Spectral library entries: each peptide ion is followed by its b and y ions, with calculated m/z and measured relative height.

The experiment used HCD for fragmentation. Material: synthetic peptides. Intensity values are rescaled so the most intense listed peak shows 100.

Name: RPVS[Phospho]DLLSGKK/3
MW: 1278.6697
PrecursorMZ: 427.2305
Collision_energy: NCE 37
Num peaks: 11
147.113 46 y1
210.134 4 y4++
254.161 25 b2
266.676 5 y5++
275.208 15 y2
332.229 19 y3
353.230 9 b3
419.261 100 y4
532.345 37 y5
635.255 11 b5
748.339 6 b6

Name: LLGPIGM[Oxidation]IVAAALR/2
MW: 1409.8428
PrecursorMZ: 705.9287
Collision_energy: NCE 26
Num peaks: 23
175.119 3 y1
227.175 6 b2
284.197 3 b3
288.203 2 y2
359.240 4 y3
381.250 3 b4
430.277 4 y4
494.334 4 b5
501.314 8 y5
551.355 2 b6
564.334 39 y11++
592.845 100 y12++
600.383 10 y6
649.387 12 y13++
698.391 2 b7
713.467 8 y7
811.475 2 b8
860.502 5 y8
910.543 1 b9
917.524 21 y9
1030.608 3 y10
1127.661 3 y11
1184.682 9 y12

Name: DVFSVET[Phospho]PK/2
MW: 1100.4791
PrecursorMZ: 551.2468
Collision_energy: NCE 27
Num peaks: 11
147.113 5 y1
215.103 37 b2
244.166 9 y2
362.171 6 b3
425.180 4 y3
444.199 21 y7++
449.203 3 b4
554.222 13 y4
653.291 29 y5
740.323 65 y6
887.391 100 y7

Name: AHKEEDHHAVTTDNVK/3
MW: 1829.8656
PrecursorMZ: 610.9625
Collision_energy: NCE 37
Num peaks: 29
147.113 27 y1
209.103 100 b2
246.181 9 y2
337.198 5 b3
360.224 14 y3
424.188 2 b7++
466.241 4 b4
475.251 6 y4
492.718 6 b8++
492.759 7 y9++
528.236 11 b9++
561.289 9 y10++
576.299 5 y5
577.771 5 b10++
595.283 3 b5
618.802 2 y11++
677.346 17 y6
683.323 2 y12++
710.310 7 b6
736.332 5 b13++
747.845 5 y13++
776.415 16 y7
793.353 6 b14++
811.892 12 y14++
847.452 25 y8
984.511 9 y9
1055.465 2 b9
1121.570 3 y10
1154.534 2 b10

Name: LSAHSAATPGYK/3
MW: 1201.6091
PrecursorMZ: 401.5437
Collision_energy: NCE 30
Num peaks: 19
147.113 28 y1
201.123 7 b2
232.629 31 y4++
310.176 21 y2
367.198 26 y3
409.219 6 b4
464.250 100 y4
466.235 36 y9++
496.251 4 b5
501.754 4 y10++
545.270 26 y11++
565.298 11 y5
567.289 10 b6
636.335 7 y6
638.326 17 b7
707.372 14 y7
739.373 2 b8
794.404 37 y8
931.463 2 y9

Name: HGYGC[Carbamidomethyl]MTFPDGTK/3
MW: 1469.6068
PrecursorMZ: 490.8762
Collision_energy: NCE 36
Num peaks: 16
147.113 17 y1
195.088 28 b2
248.160 8 y2
259.134 11 y5++
305.182 46 y3
358.151 14 b3
404.149 5 b7++
415.172 22 b4
420.209 18 y4
517.262 100 y5
575.203 72 b5
664.330 29 y6
706.244 15 b6
765.378 14 y7
807.291 3 b7
896.418 2 y8

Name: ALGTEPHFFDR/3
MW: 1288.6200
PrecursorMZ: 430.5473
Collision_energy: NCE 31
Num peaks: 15
175.119 29 y1
185.128 19 b2
242.150 3 b3
290.146 5 y2
361.174 44 y5++
409.701 100 y6++
437.214 16 y3
474.222 1 y7++
524.746 4 y8++
553.257 55 y9++
584.283 52 y4
609.799 4 y10++
721.342 24 y5
818.394 73 y6
947.437 7 y7

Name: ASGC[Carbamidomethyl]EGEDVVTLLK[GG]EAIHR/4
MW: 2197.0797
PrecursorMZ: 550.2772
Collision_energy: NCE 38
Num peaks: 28
159.076 18 b2
175.119 44 y1
216.098 2 b3
312.178 49 y2
313.174 8 y5++
376.129 12 b4
425.262 31 y3
434.243 33 y6++
490.785 69 y7++
496.299 49 y4
505.171 16 b5
547.327 42 y8++
562.193 5 b6
597.851 69 y9++
608.327 4 y15+++
625.342 100 y5
647.385 40 y10++
691.235 9 b7
696.920 6 y11++
754.433 12 y12++
806.262 49 b8
847.465 6 y14++
867.480 92 y6
905.331 11 b9
980.564 68 y7
1093.648 17 y8
1194.695 17 y9
1293.764 6 y10

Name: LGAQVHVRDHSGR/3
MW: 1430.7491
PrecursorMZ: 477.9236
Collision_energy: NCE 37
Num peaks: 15
171.113 19 b2
175.119 9 y1
232.140 2 y2
242.150 4 b3
319.172 4 y3
364.183 5 y6++
370.208 2 b4
413.718 10 y7++
456.231 42 y4
482.247 31 y8++
531.781 33 y9++
571.258 7 y5
595.810 20 y10++
631.329 24 y11++
659.840 100 y12++

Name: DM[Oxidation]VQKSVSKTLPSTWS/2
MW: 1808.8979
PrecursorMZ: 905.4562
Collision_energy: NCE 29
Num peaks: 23
263.070 45 b2
292.129 14 y2
362.138 21 b3
393.177 7 y3
490.197 17 b4
577.262 100 y5
690.346 10 y6
705.324 7 b6
709.371 3 b13++
759.895 10 b14++
804.392 10 b7
847.943 7 y15++
852.935 10 b15++
891.424 3 b8
919.488 3 y8
1006.520 10 y9
1019.519 7 b9
1105.589 3 y10
1120.567 3 b10
1192.621 14 y11
1233.651 24 b11
1320.716 7 y12
1448.774 3 y13